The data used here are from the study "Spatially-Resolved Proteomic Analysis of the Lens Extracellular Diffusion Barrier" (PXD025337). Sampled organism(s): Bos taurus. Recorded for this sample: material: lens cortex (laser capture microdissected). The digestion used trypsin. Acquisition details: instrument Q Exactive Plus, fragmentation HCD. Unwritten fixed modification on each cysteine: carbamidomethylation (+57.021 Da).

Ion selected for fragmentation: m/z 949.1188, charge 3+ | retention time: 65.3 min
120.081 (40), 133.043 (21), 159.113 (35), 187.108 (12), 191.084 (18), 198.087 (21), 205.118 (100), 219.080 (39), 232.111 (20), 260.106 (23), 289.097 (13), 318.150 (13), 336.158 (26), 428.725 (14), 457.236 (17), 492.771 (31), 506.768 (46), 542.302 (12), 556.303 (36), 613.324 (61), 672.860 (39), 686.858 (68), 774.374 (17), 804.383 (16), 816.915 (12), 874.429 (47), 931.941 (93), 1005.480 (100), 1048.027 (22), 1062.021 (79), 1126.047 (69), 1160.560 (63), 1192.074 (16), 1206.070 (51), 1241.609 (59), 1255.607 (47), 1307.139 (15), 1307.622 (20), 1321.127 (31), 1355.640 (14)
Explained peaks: y(2) at 205.118; y(3) at 336.158; b(7)^2 at 428.725; b(8)^2 at 457.236; b(9)^2 at 506.768; b(10)^2 at 556.303; b(11)^2 at 613.324; b(12)^2 at 686.858; b(14)^2 at 816.915; b(15)^2 at 874.429; b(16)^2 at 931.941; b(17)^2 at 1005.480; b(18)^2 at 1062.021; b(19)^2 at 1126.047; b(20)^2 at 1206.070; b(21)^2 at 1255.607; b(22)^2 at 1321.127; y(2)-H2O at 187.108; y(3)-H2O at 318.150; b(23)-H2O^2 at 1355.640; int MS-CO at 191.084; int MS at 219.080; int CV-CO at 232.111; int CV at 260.106; int QC at 289.097; immonium F at 120.081; immonium C(cam) at 133.043
First choice: RRDTAQQGVVNFPYDDFIQCVMSV [almost certain, 99%]
Share of listed intensity explained: 75%
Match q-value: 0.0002
From protein: Sorcin (SRI, F6QQY9)
Residues: 175-198
Organism: Bos taurus
Neutral mass: 2844.335 Da
Order taken from the database: R1-Q7, P13-Y14, S23-V24